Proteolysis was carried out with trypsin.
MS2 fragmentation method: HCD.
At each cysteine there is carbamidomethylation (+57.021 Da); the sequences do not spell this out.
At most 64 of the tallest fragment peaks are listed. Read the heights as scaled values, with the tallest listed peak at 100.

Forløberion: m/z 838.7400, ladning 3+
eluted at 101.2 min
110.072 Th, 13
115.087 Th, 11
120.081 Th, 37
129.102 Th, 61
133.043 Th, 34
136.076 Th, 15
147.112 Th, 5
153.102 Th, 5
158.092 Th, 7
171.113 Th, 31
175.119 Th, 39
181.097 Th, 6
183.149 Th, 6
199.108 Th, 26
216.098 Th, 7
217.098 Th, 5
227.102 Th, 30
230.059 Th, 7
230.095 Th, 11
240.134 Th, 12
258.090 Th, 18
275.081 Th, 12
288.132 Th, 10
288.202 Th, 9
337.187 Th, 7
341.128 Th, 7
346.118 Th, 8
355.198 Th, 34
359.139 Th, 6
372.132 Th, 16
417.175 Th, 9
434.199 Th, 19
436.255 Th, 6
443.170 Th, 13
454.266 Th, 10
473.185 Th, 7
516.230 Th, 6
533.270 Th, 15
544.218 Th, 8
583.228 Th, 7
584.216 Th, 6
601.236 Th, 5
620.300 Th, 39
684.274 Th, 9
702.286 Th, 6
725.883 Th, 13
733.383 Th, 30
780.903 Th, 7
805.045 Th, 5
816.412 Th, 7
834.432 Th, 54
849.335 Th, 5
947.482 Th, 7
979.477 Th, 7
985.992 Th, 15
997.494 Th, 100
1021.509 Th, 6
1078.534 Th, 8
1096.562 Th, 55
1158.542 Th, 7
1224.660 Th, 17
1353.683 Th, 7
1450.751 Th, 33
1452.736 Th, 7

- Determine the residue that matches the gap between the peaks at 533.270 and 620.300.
  The match is serine (S): gap 87.030, residue mass 87.032.

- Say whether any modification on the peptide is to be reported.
  Nope.

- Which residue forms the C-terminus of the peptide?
  R, arginine.

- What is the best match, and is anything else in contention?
  TPCNAGTFSQPEKVYTLSVSGDR
Confidence in the match: 99%
Not ruled out: none

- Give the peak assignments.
  120.08 = imm. F | 133.04 = imm. C(cam) | 136.08 = imm. Y | 158.09 = y1-17 | 171.11 = a2 | 175.12 = y1 | 181.10 = b2-18 | 199.11 = b2 | 216.10 = internal SQ | 227.10 = internal PE | 230.10 = internal PC-28 | 258.09 = internal PC | 275.08 = internal CN | 337.19 = internal PEK-18 | 341.13 = b3-18 | 346.12 = internal CNA | 355.20 = internal PEK | 359.14 = b3 | 372.13 = internal PCN | 417.18 = y4-17 | 434.20 = y4 | 443.17 = internal PCNA | 454.27 = internal PEKV | 473.19 = b4 | 533.27 = y5 | 544.22 = b5 | 583.23 = b6-18 | 584.22 = b6-17 | 601.24 = b6 | 620.30 = y6 | 684.27 = b7-18 | 702.29 = b7 | 725.88 = y13^2 | 733.38 = y7 | 780.90 = y14-18^2 | 834.43 = y8 | 979.48 = y9-18 | 985.99 = y18^2 | 997.49 = y9 | 1021.51 = y19^2 | 1078.53 = y20^2 | 1096.56 = y10 | 1158.54 = y21^2 | 1224.66 = y11 | 1450.75 = y13

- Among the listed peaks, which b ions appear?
  b2, b3, b4, b5, b6 and b7.

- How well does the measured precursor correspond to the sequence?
  Against the calculated m/z of 838.7358, the error is +5.0 ppm.

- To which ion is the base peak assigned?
  The peak at m/z 997.494 comes from y9, that is, the last 9 residues (YTLSVSGDR), charge 1+.